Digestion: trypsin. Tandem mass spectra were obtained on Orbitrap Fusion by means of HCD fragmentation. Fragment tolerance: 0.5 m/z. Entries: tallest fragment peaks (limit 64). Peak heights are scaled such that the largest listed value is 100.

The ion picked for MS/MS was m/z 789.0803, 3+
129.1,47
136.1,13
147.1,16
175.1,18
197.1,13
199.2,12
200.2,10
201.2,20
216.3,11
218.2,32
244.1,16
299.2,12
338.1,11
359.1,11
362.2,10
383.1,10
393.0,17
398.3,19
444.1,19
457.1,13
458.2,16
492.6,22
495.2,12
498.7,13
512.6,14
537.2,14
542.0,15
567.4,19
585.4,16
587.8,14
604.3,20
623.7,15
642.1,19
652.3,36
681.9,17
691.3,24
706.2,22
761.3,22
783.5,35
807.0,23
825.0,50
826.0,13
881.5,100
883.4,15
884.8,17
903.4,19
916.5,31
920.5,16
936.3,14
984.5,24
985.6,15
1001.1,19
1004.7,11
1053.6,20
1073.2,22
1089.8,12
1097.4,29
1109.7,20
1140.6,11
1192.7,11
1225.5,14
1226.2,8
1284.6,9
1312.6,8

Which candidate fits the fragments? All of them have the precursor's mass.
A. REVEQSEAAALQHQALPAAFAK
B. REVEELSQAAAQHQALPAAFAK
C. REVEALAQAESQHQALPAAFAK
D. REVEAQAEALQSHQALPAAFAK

D, i.e. REVEAQAEALQSHQALPAAFAK.

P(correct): 99%
Matched peaks: 129.1 = a1 or y1-H2O | 147.1 = y1 | 201.2 = y2-NH3 | 218.2 = y2 | 585.4 = b5 | 604.3 = y6 or b11-H2O++ | 691.3 = y13++ | 825.0 = b15++ | 881.5 = b16++ | 916.5 = y9 | 984.5 = b9 | 985.6 = b9 M+1 | 1001.1 = b19++ | 1053.6 = y10 | 1097.4 = b10 | 1140.6 = y11 | 1312.6 = b12